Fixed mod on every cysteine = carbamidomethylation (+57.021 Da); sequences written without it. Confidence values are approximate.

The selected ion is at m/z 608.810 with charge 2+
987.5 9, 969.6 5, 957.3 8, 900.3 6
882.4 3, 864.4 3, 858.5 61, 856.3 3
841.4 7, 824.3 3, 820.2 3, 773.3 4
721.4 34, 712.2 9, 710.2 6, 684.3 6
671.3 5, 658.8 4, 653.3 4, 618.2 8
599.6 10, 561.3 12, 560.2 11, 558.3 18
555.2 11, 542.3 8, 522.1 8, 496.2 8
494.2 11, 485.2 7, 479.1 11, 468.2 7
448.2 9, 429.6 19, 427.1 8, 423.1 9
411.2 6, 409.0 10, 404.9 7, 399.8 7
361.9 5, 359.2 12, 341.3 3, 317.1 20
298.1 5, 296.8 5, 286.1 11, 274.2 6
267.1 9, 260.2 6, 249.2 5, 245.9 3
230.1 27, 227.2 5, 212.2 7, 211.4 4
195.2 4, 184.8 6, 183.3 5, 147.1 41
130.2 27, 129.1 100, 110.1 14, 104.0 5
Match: TKEHCLMGIK
Match confidence: 99%
Not ruled out: nothing close
Formula: C51H89N15O15S2
Calculated mass: 1215.6104 Da
Intensity explained: 65%
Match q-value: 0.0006
Measured neutral mass: 1215.605 Da
Labelled peaks:
y1-H2O 129.1
y7 858.5
y1 147.1
y6 721.4
b2 230.1
y3 317.1
y7 2+ 429.6
y9 2+ 558.3
H immonium 110.1
b3 359.2
y5 561.3
y8 2+ 494.2
b4-NH3 479.1
precursor-H2O 2+ 599.6
y4 448.2
y8 987.5
b8 957.3
b4 496.2
a4 468.2
b2-H2O 212.2
y7-NH3 841.4
b7 900.3
y2 260.2
M immonium 104.0
b3-H2O 341.3
b7-H2O 882.4

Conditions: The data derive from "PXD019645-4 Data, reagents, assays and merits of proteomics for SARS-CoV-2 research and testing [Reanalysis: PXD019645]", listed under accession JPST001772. Protease: trypsin. Which instrument? Orbitrap Fusion Lumos. MS2 resolution: low (0.5 m/z tolerance).